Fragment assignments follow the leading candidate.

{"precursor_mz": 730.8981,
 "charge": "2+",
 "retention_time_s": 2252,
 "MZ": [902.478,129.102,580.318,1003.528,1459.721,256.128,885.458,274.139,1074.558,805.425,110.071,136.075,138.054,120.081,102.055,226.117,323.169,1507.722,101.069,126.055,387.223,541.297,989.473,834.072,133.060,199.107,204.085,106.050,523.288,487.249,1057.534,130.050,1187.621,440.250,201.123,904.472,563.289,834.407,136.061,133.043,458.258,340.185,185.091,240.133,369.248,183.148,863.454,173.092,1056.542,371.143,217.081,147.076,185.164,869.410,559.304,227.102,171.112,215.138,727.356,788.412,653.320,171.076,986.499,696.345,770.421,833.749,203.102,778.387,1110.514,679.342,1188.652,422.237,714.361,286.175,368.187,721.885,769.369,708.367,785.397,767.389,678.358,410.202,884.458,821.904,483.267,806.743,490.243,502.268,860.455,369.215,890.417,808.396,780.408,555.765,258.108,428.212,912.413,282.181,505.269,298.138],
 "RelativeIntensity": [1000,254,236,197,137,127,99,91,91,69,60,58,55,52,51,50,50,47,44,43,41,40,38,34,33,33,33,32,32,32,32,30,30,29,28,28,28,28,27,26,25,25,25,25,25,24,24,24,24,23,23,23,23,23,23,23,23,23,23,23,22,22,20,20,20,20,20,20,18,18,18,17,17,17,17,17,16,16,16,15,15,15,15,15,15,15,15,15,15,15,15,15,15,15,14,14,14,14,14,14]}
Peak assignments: 101.069 = imm. Q, 133.060 = y1, 147.076 = a2, 171.112 = internal-TP-CO, 173.092 = internal-AT, 199.107 = internal-TP, 226.117 = internal-PQ, 256.128 = b3-H2O, 274.139 = b3, 286.175 = internal-LAT, 323.169 = internal-PPQ, 369.215 = b4-H2O, 387.223 = b4, 440.250 = b5-H2O, 458.258 = b5, 483.267 = y4, 502.268 = y9++, 541.297 = b6-H2O, 559.304 = b6, 563.289 = y5-NH3, 580.318 = y5, 708.367 = y6, 721.885 = precursor-H2O++, 805.425 = y7, 863.454 = b9-H2O, 885.458 = y8-NH3, 902.478 = y8, 986.499 = y9-NH3, 1003.528 = y9, 1056.542 = y10-H2O, 1057.534 = y10-NH3, 1074.558 = y10
Shortlist:
1) SSVLATPPQPPPRN - 0.99
PTMs: none; Formula: C64H105N19O20; Bond coverage: 9 of 13; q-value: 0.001; Residues whose order the peaks leave open: S1-V3, P11-R13

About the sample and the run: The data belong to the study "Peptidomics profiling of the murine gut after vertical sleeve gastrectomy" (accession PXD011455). Organism of origin: Mus musculus. The study asks whether raised plasma GLP-1 and PYY after bariatric surgery come from changes in gut hormone production. Peptides were profiled in stomach, intestinal regions and pancreas of mice after vertical sleeve gastrectomy or sham surgery. The peptides were not produced by a protease digestion step. Tandem mass spectra were obtained on Q Exactive.